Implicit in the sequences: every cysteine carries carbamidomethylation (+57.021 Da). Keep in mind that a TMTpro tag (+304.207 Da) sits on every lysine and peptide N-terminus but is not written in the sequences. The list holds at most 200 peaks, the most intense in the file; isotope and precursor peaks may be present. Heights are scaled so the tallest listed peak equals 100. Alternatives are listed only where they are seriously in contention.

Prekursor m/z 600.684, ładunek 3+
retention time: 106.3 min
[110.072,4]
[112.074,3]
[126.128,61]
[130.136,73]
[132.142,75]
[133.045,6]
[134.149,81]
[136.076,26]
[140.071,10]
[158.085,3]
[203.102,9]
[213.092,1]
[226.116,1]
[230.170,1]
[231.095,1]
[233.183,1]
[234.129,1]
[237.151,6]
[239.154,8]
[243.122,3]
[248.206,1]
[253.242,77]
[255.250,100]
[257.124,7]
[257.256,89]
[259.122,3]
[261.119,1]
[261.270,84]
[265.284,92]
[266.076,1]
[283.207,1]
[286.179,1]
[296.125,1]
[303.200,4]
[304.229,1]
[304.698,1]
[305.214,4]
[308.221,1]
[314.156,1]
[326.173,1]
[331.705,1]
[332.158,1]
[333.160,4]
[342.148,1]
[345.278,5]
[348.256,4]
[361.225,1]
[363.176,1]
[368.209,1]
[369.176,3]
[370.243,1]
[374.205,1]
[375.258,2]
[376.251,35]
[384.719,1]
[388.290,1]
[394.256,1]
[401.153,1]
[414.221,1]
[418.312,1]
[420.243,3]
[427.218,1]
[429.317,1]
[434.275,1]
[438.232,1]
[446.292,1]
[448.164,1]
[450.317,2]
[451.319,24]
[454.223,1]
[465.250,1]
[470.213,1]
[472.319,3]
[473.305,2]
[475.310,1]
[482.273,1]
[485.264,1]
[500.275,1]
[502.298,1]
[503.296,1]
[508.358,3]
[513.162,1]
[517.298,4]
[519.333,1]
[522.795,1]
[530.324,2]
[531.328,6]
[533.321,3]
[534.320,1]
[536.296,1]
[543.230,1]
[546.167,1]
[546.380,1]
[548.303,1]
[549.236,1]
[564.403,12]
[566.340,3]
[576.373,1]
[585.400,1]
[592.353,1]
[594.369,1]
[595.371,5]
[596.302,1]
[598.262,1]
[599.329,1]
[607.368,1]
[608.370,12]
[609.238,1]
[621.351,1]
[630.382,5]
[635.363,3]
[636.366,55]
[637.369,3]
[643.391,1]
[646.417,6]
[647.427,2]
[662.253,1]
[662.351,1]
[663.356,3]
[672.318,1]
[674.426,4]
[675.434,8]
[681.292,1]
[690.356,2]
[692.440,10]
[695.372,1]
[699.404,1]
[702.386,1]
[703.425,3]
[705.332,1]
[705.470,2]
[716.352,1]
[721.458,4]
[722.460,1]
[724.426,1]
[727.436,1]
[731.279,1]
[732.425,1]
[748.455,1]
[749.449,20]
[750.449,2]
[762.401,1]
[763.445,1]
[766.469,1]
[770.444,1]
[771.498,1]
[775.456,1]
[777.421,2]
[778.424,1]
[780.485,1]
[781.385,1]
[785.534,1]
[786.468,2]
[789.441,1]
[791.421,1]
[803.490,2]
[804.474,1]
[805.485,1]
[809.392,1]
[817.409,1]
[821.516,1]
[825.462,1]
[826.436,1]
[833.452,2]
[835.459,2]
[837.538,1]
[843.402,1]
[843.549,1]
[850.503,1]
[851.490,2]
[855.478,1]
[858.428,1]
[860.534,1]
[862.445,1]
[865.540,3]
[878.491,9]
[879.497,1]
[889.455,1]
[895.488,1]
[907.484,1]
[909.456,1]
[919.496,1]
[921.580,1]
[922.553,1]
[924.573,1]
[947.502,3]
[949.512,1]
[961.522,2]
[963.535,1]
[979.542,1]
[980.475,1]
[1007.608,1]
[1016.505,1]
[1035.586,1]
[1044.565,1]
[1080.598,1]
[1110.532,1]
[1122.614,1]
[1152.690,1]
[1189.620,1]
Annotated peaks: 451.319 y1 +K | 564.403 y2 +L | 922.553 y5 +TEQ | 376.251 b1 +A | 473.305 b2 +P | 636.366 b3 +Y | 749.449 b4 +L | 878.491 b5 +E | 979.542 b6 +T | 675.434 y3-NH3 | 803.490 y4-H2O | 804.474 y4-NH3 | 517.298 y6-H2O²⁺ | 961.522 b6-H2O | 348.256 a1 | 608.370 a3 | 721.458 a4 | 850.503 a5 | 374.205 int. PYL | 136.076 imm Y | 305.214 intact tag | 126.128 tag reporter | 130.136 tag reporter | 132.142 tag reporter | 134.149 tag reporter | 637.369 b3 M+1 | 722.460 a4 M+1 | 750.449 b4 M+1 | 879.497 b5 M+1
Peptide: APYLETEQLK [confident, 99%]
Molecular formula: C70[13C]14H136N14[15N]4O24
Theoretical neutral mass: 1799.0326 Da
Order not fixed by the main ion series: E7-Q8

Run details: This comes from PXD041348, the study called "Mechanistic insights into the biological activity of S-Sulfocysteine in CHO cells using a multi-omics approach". The sample originates from Cricetulus griseus. Sample details: run type: fraction series; strain: CHO-K1 GS; material: cells; extract: tryptic peptides, high pH reversed-phase fraction; fraction: fraction 2. Digested with trypsin. The instrument in this experiment was timsTOF Pro.